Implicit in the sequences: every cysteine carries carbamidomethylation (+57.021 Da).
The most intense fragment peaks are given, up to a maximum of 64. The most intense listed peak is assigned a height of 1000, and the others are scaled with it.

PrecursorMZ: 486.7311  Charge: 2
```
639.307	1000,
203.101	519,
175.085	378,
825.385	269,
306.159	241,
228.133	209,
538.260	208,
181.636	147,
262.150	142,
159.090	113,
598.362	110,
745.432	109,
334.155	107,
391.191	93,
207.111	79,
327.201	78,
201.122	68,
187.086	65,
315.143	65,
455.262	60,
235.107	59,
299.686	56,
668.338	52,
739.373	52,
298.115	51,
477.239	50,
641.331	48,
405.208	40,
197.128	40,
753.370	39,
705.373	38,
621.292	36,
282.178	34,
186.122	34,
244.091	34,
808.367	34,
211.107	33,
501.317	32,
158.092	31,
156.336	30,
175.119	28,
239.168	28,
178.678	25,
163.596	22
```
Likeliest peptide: FWTFESR
ID confidence: firm, 99%
Close rivals: -
Molecular formula: C47H61N11O12
Explained intensity: 45%
Cleavages seen: 6 of 6
From protein: Carboxypeptidase Y (PRC1, P00729)
Protein positions: 143-149
Organism: Saccharomyces cerevisiae
Precursor neutral mass: 971.448 Da
Termini: one end was not made by the enzyme
Interpreted peaks:
158.092,y1-17
159.090,imm. W
175.119,y1
262.150,y2
306.159,a2
334.155,b2
391.191,y3
538.260,y4
621.292,y5-18
639.307,y5
825.385,y6

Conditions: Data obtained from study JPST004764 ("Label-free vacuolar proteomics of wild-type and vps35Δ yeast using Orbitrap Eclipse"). The analysed material came from Saccharomyces cerevisiae. Enzymatic digestion was performed using trypsin. Fragmentation: HCD; instrument: Orbitrap Eclipse.